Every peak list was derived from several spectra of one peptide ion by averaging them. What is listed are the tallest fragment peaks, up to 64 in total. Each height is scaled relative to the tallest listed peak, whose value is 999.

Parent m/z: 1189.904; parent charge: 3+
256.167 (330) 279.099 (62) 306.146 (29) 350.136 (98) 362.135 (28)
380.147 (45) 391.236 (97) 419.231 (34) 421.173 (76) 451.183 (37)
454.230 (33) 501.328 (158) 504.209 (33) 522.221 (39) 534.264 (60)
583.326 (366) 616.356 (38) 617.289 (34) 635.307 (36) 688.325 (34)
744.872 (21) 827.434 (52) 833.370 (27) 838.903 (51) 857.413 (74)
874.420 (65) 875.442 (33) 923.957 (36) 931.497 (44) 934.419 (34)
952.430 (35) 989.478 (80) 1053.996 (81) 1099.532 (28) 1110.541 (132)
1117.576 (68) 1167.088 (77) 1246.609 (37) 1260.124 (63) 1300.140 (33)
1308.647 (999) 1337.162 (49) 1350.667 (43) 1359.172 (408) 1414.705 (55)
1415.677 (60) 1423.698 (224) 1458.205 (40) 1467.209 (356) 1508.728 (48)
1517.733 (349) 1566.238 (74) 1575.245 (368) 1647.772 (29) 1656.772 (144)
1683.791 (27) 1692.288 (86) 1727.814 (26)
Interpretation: IAAYDTSETPWLLEMVAGMIEEGESVEDVARR
Est. probability: 0.99
PTMs: none
Bonds covered: 24 of 31
Protein's organism: Escherichia coli
Stretches of unproven order: G18-M19, G23-E24, S25-E27, V29-R32
Fragment matches:
mz,ion
501.328,y4+
616.356,y5+
931.497,y8+
1117.576,y10+
1246.609,y11+
688.325,y12++
744.872,y13++
838.903,y15++
874.420,y16++
923.957,y17++
989.478,y18++
1053.996,y19++
1110.541,y20++
1167.088,y21++
1260.124,y22++
1308.647,y23++
1359.172,y24++
1423.698,y25++
1467.209,y26++
1517.733,y27++
1575.245,y28++
1656.772,y29++
1692.288,y30++
1727.814,y31++
256.167,b3+
419.231,b4+
534.264,b5+
635.307,b6+
952.430,b9+
827.434,y7-NH3+
1300.140,y23-NH3++
1350.667,y24-NH3++
1414.705,y25-H2O++
1458.205,y26-H2O++
1508.728,y27-H2O++
1566.238,y28-H2O++
1647.772,y29-H2O++
1683.791,y30-NH3++
617.289,b6-H2O+
833.370,b8-H2O+
934.419,b9-H2O+
391.236,a4+
279.099,int. YD
306.146,int. AAY
350.136,int. AYD
362.135,int. YDT-H2O
380.147,int. YDT
421.173,int. AAYD
451.183,int. AYDT

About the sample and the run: Derived from Escherichia coli. The method of fragmentation was HCD.